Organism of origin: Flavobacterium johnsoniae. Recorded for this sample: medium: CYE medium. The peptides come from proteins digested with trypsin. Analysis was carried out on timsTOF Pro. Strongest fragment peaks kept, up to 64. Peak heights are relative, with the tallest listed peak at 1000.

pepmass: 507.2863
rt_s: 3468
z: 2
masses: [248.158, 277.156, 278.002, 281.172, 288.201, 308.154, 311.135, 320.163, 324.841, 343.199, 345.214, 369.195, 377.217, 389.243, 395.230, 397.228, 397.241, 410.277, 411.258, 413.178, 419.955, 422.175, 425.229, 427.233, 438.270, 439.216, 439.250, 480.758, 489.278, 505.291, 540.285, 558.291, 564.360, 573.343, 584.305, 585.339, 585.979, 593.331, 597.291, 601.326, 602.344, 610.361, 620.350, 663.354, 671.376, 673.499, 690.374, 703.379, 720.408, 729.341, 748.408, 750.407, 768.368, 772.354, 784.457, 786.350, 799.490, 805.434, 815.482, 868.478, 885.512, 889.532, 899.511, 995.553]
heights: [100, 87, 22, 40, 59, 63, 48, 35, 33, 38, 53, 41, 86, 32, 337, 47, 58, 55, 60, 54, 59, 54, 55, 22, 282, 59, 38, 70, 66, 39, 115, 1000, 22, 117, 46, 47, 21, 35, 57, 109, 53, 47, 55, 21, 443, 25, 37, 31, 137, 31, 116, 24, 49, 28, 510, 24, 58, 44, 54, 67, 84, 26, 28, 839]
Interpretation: QTLLYFTK
Estimated confidence: 0.99
Other candidates: none in contention
Modifications: none
Chemical formula: C49H76N10O13
Calculated mass: 1012.5593 Da
Precursor mass error: -1.3 ppm
Intensity explained: 53%
Backbone bonds with an ion: 6 of 7
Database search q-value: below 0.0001
Source protein: Phenylalanine--tRNA ligase alpha subunit (pheS, A5FLW1)
Position in protein: 224-231
Observed mass: 1012.558 Da
Residues the ladder does not order: T7-K8
Fragment annotation:
ion	m/z
y4	558.29
y6	784.46
y5	671.38
y3	395.23
b4-H2O	438.27
b6-H2O	748.41
y4-H2O	540.29
b5-H2O	601.33
y2	248.16
LY internal	277.16
y3-H2O	377.22
y7	885.51
y7-NH3	868.48
b3	343.20
b4-NH3	439.25